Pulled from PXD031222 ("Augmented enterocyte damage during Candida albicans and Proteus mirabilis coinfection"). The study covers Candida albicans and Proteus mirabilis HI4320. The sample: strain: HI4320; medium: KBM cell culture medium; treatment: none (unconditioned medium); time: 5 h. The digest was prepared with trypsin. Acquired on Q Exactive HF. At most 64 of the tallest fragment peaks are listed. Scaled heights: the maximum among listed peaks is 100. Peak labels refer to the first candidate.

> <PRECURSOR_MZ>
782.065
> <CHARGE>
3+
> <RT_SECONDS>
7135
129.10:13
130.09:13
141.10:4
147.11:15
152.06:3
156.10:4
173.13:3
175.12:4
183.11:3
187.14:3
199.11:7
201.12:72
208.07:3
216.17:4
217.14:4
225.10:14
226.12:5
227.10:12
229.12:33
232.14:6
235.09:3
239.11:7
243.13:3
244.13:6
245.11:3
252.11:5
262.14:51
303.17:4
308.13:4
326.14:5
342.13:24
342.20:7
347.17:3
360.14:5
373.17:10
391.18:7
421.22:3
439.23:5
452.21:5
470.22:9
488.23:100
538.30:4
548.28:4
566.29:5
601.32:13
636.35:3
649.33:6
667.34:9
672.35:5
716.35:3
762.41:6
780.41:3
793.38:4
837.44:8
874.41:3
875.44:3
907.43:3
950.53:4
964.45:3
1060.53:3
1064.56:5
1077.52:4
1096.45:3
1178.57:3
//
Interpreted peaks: 129.10 = y1-H2O; 130.09 = y1-NH3; 147.11 = y1; 199.11 = int PE-CO; 201.12 = a2; 225.10 = int SH; 227.10 = int PE; 229.12 = b2; 239.11 = int HT; 243.13 = int EL; 244.13 = y2-H2O; 245.11 = y2-NH3; 252.11 = int NH; 262.14 = y2; 308.13 = int SHT-H2O; 326.14 = int SHT; 342.13 = int PED; 342.20 = b3; 373.17 = y3-H2O; 391.18 = y3; 439.23 = int LSHT; 470.22 = y4-H2O; 488.23 = y4; 538.30 = a5; 548.28 = b5-H2O; 566.29 = b5; 601.32 = y5; 649.33 = b6-H2O; 667.34 = b6; 672.35 = y6; 762.41 = b7-H2O; 780.41 = b7; 837.44 = b8; 950.53 = b9; 1064.56 = b10
Match: DILSHTIGINHNDELALPEDK (0.99)
Mods: none
Theoretical neutral mass: 2343.1707 Da
Intensity explained: 83%
Cleavages seen: 14 of 20
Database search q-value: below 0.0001
From protein: S-ribosylhomocysteine lyase (luxS, B4EUW0)
Organism: Proteus mirabilis
Order not fixed by the main ion series: D1-I2, S4-H5, H11-L15